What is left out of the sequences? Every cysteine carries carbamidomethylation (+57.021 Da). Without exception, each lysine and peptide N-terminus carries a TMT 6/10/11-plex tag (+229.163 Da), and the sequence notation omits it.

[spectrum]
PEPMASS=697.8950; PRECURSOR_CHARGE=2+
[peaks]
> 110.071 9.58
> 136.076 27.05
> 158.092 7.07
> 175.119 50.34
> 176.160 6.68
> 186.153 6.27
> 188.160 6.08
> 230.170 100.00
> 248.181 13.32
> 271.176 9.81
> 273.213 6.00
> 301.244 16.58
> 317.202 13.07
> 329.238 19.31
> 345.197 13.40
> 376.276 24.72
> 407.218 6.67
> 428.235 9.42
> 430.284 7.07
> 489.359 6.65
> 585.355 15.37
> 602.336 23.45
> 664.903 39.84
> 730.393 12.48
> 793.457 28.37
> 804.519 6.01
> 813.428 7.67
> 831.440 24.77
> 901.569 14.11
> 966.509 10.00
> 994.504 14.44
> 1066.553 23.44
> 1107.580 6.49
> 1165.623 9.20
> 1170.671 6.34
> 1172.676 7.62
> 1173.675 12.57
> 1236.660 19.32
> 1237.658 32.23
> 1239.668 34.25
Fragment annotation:
- 230.17: whole tag
- 175.12: y1
- 793.46: y6
- 136.08: immonium Y
- 831.44: b6
- 602.34: b4
- 1066.55: y9
- 329.24: b1
- 301.24: a1
- 994.50: b7
- 730.39: b5
- 966.51: a7
- 271.18: y2-17
- 813.43: b6-18
- 158.09: y1-17
- 430.28: b2
- 1107.58: b8
Peptide call: VTGDQTYLLR 0.99
Chemical formula: C59[13C]4H104N15[15N]O19 | Calculated monoisotopic mass: 1393.7768 Da | Intensity explained: 55% | Cleavages seen: 8 of 9 | Neutral mass: 1393.775 Da

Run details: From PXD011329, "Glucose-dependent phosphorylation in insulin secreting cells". Species: Rattus norvegicus. RIPA lysis, TCEP reduction, iodoacetamide alkylation, methanol/chloroform precipitation, trypsin/LysC digestion, TMT10plex labelling and pooling, TiO2 phosphopeptide enrichment; nano RP-LC MS/MS on an LTQ Orbitrap Elite with C18 PepMap columns. Sample details: strain: INS-1E; material: cell lysate; medium: Krebs-Ringer bicarbonate HEPES buffer; multiplexed conditions: high glucose 16.7 mM and low glucose 2.5 mM at 5, 30 and 60 min. Digest: trypsin. The instrument was LTQ Orbitrap Elite.